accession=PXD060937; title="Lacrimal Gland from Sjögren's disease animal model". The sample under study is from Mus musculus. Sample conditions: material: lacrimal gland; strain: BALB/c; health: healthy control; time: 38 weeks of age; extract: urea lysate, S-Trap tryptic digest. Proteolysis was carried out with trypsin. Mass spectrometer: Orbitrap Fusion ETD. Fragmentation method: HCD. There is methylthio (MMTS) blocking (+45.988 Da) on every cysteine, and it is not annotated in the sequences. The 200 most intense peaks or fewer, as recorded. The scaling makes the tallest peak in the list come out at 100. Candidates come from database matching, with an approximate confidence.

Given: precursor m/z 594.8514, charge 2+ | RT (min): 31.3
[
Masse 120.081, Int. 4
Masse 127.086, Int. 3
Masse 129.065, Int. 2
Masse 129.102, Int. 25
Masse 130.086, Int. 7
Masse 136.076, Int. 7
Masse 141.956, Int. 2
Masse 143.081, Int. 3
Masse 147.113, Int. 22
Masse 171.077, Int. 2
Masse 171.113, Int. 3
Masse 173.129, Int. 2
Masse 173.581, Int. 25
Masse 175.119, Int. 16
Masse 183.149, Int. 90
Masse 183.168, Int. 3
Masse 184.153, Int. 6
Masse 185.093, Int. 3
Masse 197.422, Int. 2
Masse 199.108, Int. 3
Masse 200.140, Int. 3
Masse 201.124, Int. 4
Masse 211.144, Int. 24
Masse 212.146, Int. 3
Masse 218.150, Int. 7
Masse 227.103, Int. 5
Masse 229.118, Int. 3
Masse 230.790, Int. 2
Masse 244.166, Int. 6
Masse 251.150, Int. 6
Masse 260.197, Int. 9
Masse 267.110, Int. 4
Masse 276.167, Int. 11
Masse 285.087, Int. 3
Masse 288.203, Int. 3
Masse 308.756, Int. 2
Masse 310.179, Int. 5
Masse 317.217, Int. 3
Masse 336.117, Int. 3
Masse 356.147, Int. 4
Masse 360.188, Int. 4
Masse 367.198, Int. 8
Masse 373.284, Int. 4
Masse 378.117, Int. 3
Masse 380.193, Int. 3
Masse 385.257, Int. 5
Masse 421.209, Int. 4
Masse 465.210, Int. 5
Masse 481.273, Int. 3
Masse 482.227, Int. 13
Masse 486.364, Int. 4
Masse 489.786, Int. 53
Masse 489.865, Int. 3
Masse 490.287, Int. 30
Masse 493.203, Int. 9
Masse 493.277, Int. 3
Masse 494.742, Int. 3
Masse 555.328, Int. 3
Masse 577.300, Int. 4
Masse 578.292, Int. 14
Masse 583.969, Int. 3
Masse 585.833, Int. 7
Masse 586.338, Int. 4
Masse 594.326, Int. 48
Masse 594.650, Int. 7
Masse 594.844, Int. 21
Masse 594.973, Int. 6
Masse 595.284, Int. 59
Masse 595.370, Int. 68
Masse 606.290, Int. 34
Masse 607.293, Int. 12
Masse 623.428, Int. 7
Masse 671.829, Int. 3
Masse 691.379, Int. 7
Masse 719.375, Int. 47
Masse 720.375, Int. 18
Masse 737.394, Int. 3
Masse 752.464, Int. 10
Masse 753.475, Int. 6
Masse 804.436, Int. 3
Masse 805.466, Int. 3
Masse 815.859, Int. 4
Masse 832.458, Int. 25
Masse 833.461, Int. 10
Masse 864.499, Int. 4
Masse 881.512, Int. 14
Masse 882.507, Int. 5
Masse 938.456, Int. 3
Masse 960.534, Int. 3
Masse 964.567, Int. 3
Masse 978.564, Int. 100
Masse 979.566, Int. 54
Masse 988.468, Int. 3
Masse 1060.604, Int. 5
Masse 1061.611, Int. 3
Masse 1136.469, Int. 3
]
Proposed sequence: PIPEEHLILK
Chance of being right: 0.99
Monoisotopic mass: 1187.6914 Da
Mass error: -2.7 ppm
Cleavages seen: 8 of 9
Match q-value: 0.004
Protein's organism: Mus musculus
Observed mass: 1187.688 Da
Residues the ladder does not order: P1-I2
What each peak is: 978.564 y8; 183.149 a2; 979.566 y8 13C; 489.786 y8^2; 719.375 int. PEEHLI; 606.290 int. PEEHL; 490.287 y8^2 13C; 129.102 y1-H2O; 211.144 b2; 147.113 y1; 720.375 int. PEEHLI 13C; 881.512 y7; 607.293 int. PEEHL 13C; 752.464 y6; 260.197 y2; 493.203 int. PEEH; 130.086 y1-NH3; 623.428 y5; 184.153 a2 13C; 251.150 int. HL; 882.507 y7 13C; 227.103 int. PE; 486.364 y4; 373.284 y3; 356.147 int. PEE; 267.110 int. EH; 380.193 int. EHL; 199.108 int. PE-CO; 212.146 b2 13C; 493.277 int. EHLI; 481.273 y8-NH3^2